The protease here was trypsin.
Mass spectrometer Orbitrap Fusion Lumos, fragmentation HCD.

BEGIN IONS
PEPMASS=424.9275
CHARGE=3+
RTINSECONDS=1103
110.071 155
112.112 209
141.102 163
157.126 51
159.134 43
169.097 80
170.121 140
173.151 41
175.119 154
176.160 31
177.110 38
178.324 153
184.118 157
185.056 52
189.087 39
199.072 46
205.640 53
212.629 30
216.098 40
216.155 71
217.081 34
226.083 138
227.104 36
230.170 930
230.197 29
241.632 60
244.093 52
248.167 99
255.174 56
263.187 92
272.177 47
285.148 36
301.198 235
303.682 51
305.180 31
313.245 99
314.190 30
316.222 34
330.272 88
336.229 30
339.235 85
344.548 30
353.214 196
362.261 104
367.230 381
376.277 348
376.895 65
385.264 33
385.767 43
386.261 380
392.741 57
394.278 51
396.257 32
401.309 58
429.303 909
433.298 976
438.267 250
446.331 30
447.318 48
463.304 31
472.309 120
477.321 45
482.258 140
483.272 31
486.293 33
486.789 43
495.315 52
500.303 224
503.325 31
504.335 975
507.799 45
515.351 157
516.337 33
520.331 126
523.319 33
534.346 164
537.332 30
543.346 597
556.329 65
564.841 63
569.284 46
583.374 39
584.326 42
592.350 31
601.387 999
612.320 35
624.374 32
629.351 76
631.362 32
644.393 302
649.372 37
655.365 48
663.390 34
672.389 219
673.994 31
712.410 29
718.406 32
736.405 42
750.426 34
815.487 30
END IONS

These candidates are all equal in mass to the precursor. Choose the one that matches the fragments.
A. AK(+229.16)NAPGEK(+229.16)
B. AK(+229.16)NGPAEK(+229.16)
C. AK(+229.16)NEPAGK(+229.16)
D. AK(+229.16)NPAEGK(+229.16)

C = AK(+229.16)NEPAGK(+229.16). Ion matches (b and y): 4 for A, 4 for B, 9 for C and 5 for D.

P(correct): 0.99
Assigned peaks: 376.277 (y1); 433.298 (y2); 504.335 (y3); 601.387 (y4); 301.198 (y4++); 429.303 (b2); 543.346 (b3); 272.177 (b3++); 672.389 (b4); 583.374 (y4-H2O); 655.365 (b4-NH3); 401.309 (a2); 515.351 (a3); 644.393 (a4); 141.102 (internal PA-CO); 169.097 (internal PA); 216.098 (internal NE-CO); 226.083 (internal NE-H2O); 227.104 (internal EP); 244.093 (internal NE); 472.309 (internal K(+229.16)N); 230.170 (intact tag)